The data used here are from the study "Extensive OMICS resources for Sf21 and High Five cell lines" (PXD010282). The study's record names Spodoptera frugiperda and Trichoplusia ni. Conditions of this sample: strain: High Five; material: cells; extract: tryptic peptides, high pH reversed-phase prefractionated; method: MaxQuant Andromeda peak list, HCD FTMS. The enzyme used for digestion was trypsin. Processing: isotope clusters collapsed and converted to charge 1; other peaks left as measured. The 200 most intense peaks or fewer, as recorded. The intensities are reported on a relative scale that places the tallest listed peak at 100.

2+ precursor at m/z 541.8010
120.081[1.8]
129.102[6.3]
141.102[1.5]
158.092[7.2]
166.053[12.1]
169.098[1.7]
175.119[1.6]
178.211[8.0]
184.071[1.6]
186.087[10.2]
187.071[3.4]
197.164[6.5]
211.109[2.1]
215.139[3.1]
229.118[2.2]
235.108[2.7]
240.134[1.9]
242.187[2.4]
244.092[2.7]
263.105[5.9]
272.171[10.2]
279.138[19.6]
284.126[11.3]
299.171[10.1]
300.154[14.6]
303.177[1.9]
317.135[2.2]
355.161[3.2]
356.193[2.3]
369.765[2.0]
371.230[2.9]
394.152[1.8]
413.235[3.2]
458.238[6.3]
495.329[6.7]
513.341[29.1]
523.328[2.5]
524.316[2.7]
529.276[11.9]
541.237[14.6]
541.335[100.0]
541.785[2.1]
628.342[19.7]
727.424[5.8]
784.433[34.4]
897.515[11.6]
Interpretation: NALGVVAGEPR
Estimated probability: 0.99
Modifications: none
Chemical formula: C46H79N15O15
Precursor mass error: -0.5 ppm
Intensity explained: 34%
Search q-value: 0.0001
Residues the ladder does not order: N1-A2, G8-E9
Peak identities: {"784.433": "y8", "628.342": "y6", "529.276": "y5", "897.515": "y9", "284.126": "int. GEP", "186.087": "b2", "272.171": "y2", "299.171": "b3", "158.092": "a2", "458.238": "y4", "187.071": "int. GE", "355.161": "int. AGEP", "356.193": "b4", "175.119": "y1"}